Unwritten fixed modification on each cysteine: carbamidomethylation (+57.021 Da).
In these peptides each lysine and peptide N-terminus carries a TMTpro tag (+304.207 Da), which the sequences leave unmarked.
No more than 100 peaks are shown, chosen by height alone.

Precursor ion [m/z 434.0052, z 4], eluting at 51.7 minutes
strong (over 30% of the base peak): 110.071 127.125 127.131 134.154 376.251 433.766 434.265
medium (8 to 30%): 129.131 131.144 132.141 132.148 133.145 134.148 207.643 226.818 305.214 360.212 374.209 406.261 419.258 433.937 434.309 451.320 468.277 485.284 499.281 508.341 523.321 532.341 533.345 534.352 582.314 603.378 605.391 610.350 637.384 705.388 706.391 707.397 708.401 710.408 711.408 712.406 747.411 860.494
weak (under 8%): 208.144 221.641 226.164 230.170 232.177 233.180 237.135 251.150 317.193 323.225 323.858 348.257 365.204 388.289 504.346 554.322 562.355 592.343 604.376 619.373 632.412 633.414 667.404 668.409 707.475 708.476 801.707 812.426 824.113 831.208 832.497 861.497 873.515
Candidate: AFSHLHVEGK, probability 99%
PTMs: only the fixed ones
Chemical formula: C67[13C]14H127N17[15N]4O20
Calculated mass: 1731.9917 Da
Matched intensity: 52%
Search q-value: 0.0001
Organism: Bdellovibrio bacteriovorus
Observed mass: 1731.992 Da
Explained peaks:
| m/z | ion |
|---|---|
| 110.071 | Imm-H |
| 127.125 | tag reporter |
| 127.131 | tag reporter |
| 129.131 | tag reporter |
| 131.144 | tag reporter |
| 132.141 | tag reporter |
| 132.148 | tag reporter |
| 133.145 | tag reporter |
| 134.148 | tag reporter |
| 134.154 | tag reporter |
| 226.164 | y1++ |
| 237.135 | internal HV |
| 251.150 | internal HL |
| 305.214 | cleaved tag |
| 348.257 | a1 |
| 365.204 | b4-H2O++ |
| 374.209 | b4++ |
| 376.251 | b1 |
| 451.320 | y1 |
| 485.284 | y6-NH3++ |
| 499.281 | b6++ |
| 508.341 | y2 |
| 523.321 | b2 |
| 592.343 | b3-H2O |
| 610.350 | b3 |
| 619.373 | y3-H2O |
| 637.384 | y3 |
| 747.411 | b4 |
| 832.497 | a5 |
| 860.494 | b5 |
| 861.497 | b5 iso1 |
| 873.515 | y5 |

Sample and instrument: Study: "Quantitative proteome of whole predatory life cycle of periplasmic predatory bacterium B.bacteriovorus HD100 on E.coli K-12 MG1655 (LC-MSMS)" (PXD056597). Taxonomy: Bdellovibrio bacteriovorus HD100. The sample: strain: HD100 and K-12 MG1655; material: cell pellet; genotype: wild type; medium: Ca/HEPES buffer. Proteins were proteolysed with trypsin. Spectra from Orbitrap Fusion Lumos.